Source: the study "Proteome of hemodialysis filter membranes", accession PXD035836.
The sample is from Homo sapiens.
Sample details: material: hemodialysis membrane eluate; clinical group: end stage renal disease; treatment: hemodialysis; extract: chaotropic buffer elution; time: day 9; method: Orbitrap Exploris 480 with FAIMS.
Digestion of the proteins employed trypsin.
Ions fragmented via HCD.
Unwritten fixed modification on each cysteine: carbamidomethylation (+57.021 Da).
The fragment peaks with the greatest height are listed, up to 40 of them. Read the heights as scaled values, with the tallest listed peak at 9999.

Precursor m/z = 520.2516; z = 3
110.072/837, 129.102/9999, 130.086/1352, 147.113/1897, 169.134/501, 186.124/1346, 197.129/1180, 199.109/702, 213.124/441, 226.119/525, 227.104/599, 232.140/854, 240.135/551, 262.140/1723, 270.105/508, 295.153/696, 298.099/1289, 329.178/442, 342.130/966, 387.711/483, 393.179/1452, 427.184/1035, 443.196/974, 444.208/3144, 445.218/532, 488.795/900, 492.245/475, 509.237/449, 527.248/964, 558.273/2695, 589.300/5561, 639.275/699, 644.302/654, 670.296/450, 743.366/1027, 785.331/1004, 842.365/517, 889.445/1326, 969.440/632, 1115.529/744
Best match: KEADPEDGKPVMDK
Confidence: confident, 99%
Also possible: none close
Modifications: none
Elemental formula: C65H107N17O25S
Theoretical neutral mass: 1557.7345 Da
Precursor mass error: -1.0 ppm
Share of listed intensity explained: 83%
Backbone bonds with an ion: 10 of 13
Observed mass: 1557.733 Da
Residues the ladder does not order: K1-A3, P5-E6
Peak identities:
129.10,y1-H2O
589.30,y5
444.21,b4
558.27,y10^2
147.11,y1
262.14,y2
393.18,y3
130.09,y1-NH3
186.12,internal-GK
889.45,y8
197.13,internal-PV
427.18,b4-NH3
785.33,b7
443.20,internal-PVMD
342.13,internal-DPE
527.25,internal-PEDGK
1115.53,y10
199.11,internal-PE-CO
295.15,y5^2
227.10,internal-PE
240.14,b2-H2O
445.22,y8^2
842.37,b8
169.13,internal-PV-CO
387.71,y7^2
492.25,y4
670.30,b6
329.18,b3